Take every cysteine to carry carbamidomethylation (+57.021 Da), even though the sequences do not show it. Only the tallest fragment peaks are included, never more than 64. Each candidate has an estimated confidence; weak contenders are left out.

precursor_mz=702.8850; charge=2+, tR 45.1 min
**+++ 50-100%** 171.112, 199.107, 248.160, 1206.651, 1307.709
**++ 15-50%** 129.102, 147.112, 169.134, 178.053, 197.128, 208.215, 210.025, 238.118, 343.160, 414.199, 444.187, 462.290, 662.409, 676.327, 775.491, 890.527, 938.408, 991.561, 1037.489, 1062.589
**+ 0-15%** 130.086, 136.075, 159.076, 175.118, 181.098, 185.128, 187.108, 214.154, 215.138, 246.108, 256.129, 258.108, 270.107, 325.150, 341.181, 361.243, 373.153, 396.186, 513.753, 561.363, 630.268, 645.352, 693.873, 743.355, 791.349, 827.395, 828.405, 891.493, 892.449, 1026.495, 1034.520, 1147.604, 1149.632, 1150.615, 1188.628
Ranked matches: {"PTGSATDLTVTLTK": "99%"}
Mods: none; Share of listed intensity explained: 69%; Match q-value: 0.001; Protein match: Glyceraldehyde-3-phosphate dehydrogenase (RAM_14220, A0A9R0NVE4); Position in protein: 237-250; Termini: one end was not made by the enzyme; Stretches of unproven order: none
Fragment annotation: 129.102 [y1-H2O]; 130.086 [y1-NH3]; 147.112 [y1]; 159.076 [int TG]; 171.112 [a2]; 181.098 [b2-H2O]; 197.128 [int LT-H2O]; 199.107 [b2]; 215.138 [int LT]; 238.118 [b3-H2O]; 246.108 [int TGS]; 248.160 [y2]; 256.129 [b3]; 325.150 [b4-H2O]; 343.160 [b4]; 361.243 [y3]; 396.186 [b5-H2O]; 414.199 [b5]; 462.290 [y4]; 561.363 [y5]; 630.268 [b7]; 645.352 [y13-H2O 2+]; 662.409 [y6]; 693.873 [parent-H2O 2+]; 743.355 [b8]; 775.491 [y7]; 890.527 [y8]; 991.561 [y9]; 1026.495 [b11-H2O]; 1062.589 [y10]; 1149.632 [y11]; 1188.628 [y12-H2O]; 1206.651 [y12]; 1307.709 [y13]

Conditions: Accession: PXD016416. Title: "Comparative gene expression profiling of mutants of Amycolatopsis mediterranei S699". The analysed material came from Amycolatopsis mediterranei S699. Recorded for this sample: material: cells. Enzyme: trypsin. The mass spectrometer used for acquisition was Q Exactive.